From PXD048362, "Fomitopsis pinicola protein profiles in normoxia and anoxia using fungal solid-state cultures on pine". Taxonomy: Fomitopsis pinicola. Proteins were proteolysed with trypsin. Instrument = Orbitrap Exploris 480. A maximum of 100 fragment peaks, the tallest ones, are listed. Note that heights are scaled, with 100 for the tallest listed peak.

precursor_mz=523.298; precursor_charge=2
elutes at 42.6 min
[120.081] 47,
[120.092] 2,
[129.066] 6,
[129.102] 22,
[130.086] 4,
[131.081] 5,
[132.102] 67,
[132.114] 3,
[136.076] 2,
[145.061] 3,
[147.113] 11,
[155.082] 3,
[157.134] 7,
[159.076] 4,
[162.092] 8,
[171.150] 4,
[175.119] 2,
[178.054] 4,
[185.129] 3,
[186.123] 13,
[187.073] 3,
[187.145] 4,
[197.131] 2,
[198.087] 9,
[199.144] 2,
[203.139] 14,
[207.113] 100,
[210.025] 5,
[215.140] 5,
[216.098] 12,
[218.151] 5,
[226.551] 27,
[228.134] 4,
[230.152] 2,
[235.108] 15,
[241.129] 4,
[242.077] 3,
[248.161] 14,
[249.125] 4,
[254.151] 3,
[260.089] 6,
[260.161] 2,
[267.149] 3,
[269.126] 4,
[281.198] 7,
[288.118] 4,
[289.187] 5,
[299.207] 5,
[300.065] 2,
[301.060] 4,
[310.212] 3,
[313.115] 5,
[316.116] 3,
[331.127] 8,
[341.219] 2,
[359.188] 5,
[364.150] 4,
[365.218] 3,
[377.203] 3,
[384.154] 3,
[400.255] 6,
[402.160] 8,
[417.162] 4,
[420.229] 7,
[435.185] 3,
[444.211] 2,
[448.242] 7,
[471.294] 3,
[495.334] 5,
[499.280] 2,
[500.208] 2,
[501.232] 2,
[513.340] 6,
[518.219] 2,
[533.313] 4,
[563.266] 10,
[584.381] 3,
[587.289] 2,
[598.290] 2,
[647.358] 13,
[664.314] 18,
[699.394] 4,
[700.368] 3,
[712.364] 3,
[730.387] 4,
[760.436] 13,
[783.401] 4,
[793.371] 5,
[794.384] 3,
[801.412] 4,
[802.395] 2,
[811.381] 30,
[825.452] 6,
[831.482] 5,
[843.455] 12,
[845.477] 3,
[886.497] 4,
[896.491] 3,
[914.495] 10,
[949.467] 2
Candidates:
  GKITIADSGAI (confident, 99%)
PTMs: none; Matched intensity: 24%; Cleavages seen: 8 of 10; From protein: Peptidyl-prolyl cis-trans isomerase (FOMPIDRAFT_1025379, S8DTA1); Position in protein: 152-162
Labelled peaks:
ion	m/z
y1+	132.10
y2-H2O+	185.13
b2+	186.12
y2+	203.14
int. DSG-H2O	242.08
int. DSG	260.09
y3+	260.16
b3-H2O+	281.20
b3+	299.21
int. ADSG	331.13
b4+	400.26
y5-H2O+	444.21
b5-H2O+	495.33
b5+	513.34
b6+	584.38
b9-H2O+	825.45
b9+	843.46
a10+	886.50
b10-H2O+	896.49
b10+	914.50
Likely also present: AGSALNLMAAK, charge 2, m/z 523.79; its peaks: b2+ 129.07, y1+ 147.11, b3+ 216.10, y2+ 218.15, y3+ 289.19, y4+ 420.23, y5+ 533.31, y6+ 647.36, y7+ 760.44